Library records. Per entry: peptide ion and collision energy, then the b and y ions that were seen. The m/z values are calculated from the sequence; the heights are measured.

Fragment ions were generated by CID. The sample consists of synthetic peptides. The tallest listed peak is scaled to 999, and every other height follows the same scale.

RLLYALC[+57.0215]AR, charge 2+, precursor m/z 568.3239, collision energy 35
175.12	182	y_1
246.16	90	y_2
270.19	38	b_2
295.66	1	y_5++
309.19	9	b_5++
365.73	49	b_6++
377.19	2	y_6++
383.28	110	b_3
406.19	92	y_3
445.75	23	b_7++
481.27	2	b_8++
519.27	144	y_4
546.34	221	b_4
590.31	261	y_5
617.38	470	b_5
730.46	791	b_6
753.37	452	y_6
866.46	670	y_7
890.49	428	b_7
961.53	530	b_8
979.54	999	y_8

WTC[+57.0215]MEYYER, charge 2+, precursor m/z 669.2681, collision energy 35
288.13	196	b_2
304.16	87	y_2
380.17	3	y_5++
448.16	91	b_3
467.22	315	y_3
525.70	264	y_7++
576.23	58	y_8++
579.21	62	b_4
630.29	411	y_4
708.25	85	b_5
759.33	309	y_5
871.31	69	b_6
890.37	341	y_6
1034.37	48	b_7
1050.40	999	y_7
1151.45	147	y_8
1163.42	38	b_8

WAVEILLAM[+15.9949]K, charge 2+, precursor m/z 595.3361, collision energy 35
258.12	450	b_2
294.15	101	y_2
296.18	10	y_5++
352.72	1	y_6++
357.19	206	b_3
365.19	379	y_3
417.24	16	y_7++
466.78	70	y_8++
478.27	605	y_4
486.23	220	b_4
502.30	24	y_9++
591.35	16	y_5
599.32	24	b_5
704.44	346	y_6
712.40	365	b_6
825.49	235	b_7
833.48	708	y_7
896.52	82	b_8
932.55	999	y_8
1003.59	133	y_9
1043.56	140	b_9

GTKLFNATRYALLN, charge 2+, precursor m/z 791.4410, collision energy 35
359.23	5	y_3
400.26	26	b_4
547.32	17	b_5
593.33	6	y_5
612.33	139	b_11++
648.36	4	y_11++
661.37	22	b_6
668.87	531	b_12++
712.41	59	y_12++
725.41	999	b_13++
732.40	47	b_7
749.43	41	y_6
762.93	16	y_13++
833.45	14	b_8
850.48	52	y_7
921.52	8	y_8
989.55	40	b_9
1035.56	45	y_9
1152.62	19	b_10
1182.63	36	y_10
1223.65	81	b_11
1295.71	17	y_11
1336.74	21	b_12

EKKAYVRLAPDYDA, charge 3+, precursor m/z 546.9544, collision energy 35
193.62	1	b_3++
205.08	102	y_2
229.14	5	b_4++
258.14	4	b_2
360.21	8	b_6++
368.15	39	y_3
386.24	6	b_3
438.26	21	b_7++
457.28	20	b_4
460.73	9	y_8++
483.17	16	y_4
494.80	15	b_8++
530.32	360	b_9++
578.85	17	b_10++
580.22	100	y_5
620.34	5	b_5
627.31	176	y_11++
636.36	219	b_11++
651.26	15	y_6
691.36	12	y_12++
717.89	999	b_12++
755.41	8	y_13++
764.35	7	y_7
775.40	895	b_13++
875.51	7	b_7
920.45	3	y_8
988.59	1	b_8
1019.52	1	y_9
1059.63	4	b_9

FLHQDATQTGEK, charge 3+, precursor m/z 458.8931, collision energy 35
147.11	31	y_1
167.09	3	y_3++
199.61	9	b_3++
217.62	7	y_4++
261.16	98	b_2
263.64	37	b_4++
276.16	53	y_2
281.65	94	y_5++
321.16	221	b_5++
332.17	393	y_6++
333.18	438	y_3
356.67	765	b_6++
367.69	33	y_7++
398.22	678	b_3
407.20	525	b_7++
425.20	37	y_8++
434.22	976	y_4
471.23	262	b_8++
489.23	70	y_9++
521.75	160	b_9++
526.28	83	b_4
557.76	389	y_10++
562.28	999	y_5
614.30	263	y_11++
614.78	263	b_11++
641.30	160	b_5
663.33	866	y_6
712.34	415	b_6
734.37	88	y_7
813.39	142	b_7
849.39	18	y_8
941.45	23	b_8
977.45	8	y_9
1042.50	4	b_9

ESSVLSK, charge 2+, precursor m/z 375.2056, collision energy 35
147.11	354	y_1
217.08	27	b_2
223.65	3	y_4++
234.14	522	y_2
267.17	12	y_5++
304.11	41	b_3
310.68	45	y_6++
347.23	999	y_3
403.18	27	b_4
446.30	35	y_4
516.27	12	b_5
533.33	81	y_5
603.30	106	b_6
620.36	78	y_6

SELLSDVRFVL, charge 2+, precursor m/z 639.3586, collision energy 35
217.08	42	b_2
231.17	12	y_2
330.17	104	b_3
378.24	27	y_3
418.24	2	y_7++
443.25	63	b_4
450.74	15	b_8++
474.78	7	y_8++
524.28	203	b_9++
530.28	25	b_5
531.32	43	y_9++
534.34	103	y_4
573.81	999	b_10++
595.84	15	y_10++
633.41	53	y_5
645.31	5	b_6
744.38	57	b_7
748.44	37	y_6
835.47	173	y_7
900.48	67	b_8
948.55	77	y_8
1047.55	159	b_9
1061.64	24	y_9
1146.62	74	b_10

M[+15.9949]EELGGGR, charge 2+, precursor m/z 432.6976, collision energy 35
175.12	365	y_1
230.14	90	y_5++
232.14	84	y_2
277.09	424	b_2
289.16	252	y_3
346.18	999	y_4
359.18	200	y_7++
406.13	812	b_3
459.27	762	y_5
519.21	623	b_4
576.23	170	b_5
588.31	960	y_6
633.25	41	b_6
690.28	121	b_7
717.35	243	y_7

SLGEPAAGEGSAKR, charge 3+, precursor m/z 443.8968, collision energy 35
152.11	1	y_2++
175.12	6	y_1
201.12	302	b_2
231.15	1	y_4++
258.14	23	b_3
259.66	6	y_5++
303.21	2	y_2
324.18	6	y_6++
352.69	6	y_7++
374.25	2	y_3
387.19	129	b_4
388.21	29	y_8++
423.73	16	y_9++
461.28	2	y_4
484.24	3	b_5
518.30	6	y_5
536.77	34	y_11++
555.28	2	b_6
565.28	999	y_12++
578.29	1	b_13++
621.83	22	y_13++
626.31	6	b_7
647.35	2	y_6
683.34	1	b_8
704.37	4	y_7
775.41	3	y_8
812.38	1	b_9
846.44	1	y_9
869.40	1	b_10
943.50	1	y_10
956.43	1	b_11
1027.47	1	b_12

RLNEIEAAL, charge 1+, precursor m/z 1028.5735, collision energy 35
384.24	46	b_3
403.22	2	y_4
513.28	294	b_4
516.30	4	y_5
626.36	91	b_5
645.35	2	y_6
755.40	999	b_6
759.39	2	y_7
826.44	153	b_7
872.47	7	y_8
897.48	273	b_8

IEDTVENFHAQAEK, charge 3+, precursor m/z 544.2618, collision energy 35
174.10	1	y_3++
238.13	2	y_4++
243.13	103	b_2
276.16	15	y_2
342.18	10	y_6++
347.19	6	y_3
358.16	23	b_3
459.21	14	b_4
472.73	20	y_8++
475.25	6	y_4
537.25	57	y_9++
558.28	5	b_5
578.77	2	b_10++
586.79	52	y_10++
637.31	111	y_11++
642.80	1	b_11++
678.31	3	b_12++
683.35	9	y_6
687.32	19	b_6
694.83	999	y_12++
742.84	6	b_13++
759.35	241	y_13++
801.36	2	b_7
830.42	3	y_7
944.46	7	y_8
1073.50	4	y_9
1156.53	1	b_10

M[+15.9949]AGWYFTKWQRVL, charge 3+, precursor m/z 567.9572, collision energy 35
194.14	1	y_3++
219.08	66	b_2
231.17	5	y_2
258.17	16	y_4++
276.10	21	b_3
351.21	34	y_5++
387.27	25	y_3
415.26	46	y_6++
462.18	52	b_4
465.78	100	y_7++
515.33	84	y_4
539.31	283	y_8++
594.27	14	b_9++
620.85	401	y_9++
625.24	22	b_5
658.30	16	b_10++
701.41	145	y_5
713.89	270	y_10++
736.35	29	b_11++
742.40	999	y_11++
772.31	47	b_6
777.91	275	y_12++
785.88	66	b_12++
829.50	14	y_6
873.36	17	b_7
930.55	10	y_7
1001.45	11	b_8
1077.62	3	y_8
1187.53	1	b_9
1240.68	1	y_9

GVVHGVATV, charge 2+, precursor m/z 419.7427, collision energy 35
118.09	2	y_1
157.10	61	b_2
197.12	1	b_4++
219.13	452	y_2
225.63	1	b_5++
256.17	22	b_3
275.16	2	b_6++
290.17	334	y_3
292.16	3	y_6++
310.68	11	b_7++
341.70	36	y_7++
361.20	339	b_8++
389.24	12	y_4
391.23	8	y_8++
393.22	69	b_4
446.26	23	y_5
450.25	8	b_5
549.31	682	b_6
583.32	64	y_6
620.35	644	b_7
682.39	225	y_7
721.40	999	b_8
781.46	1	y_8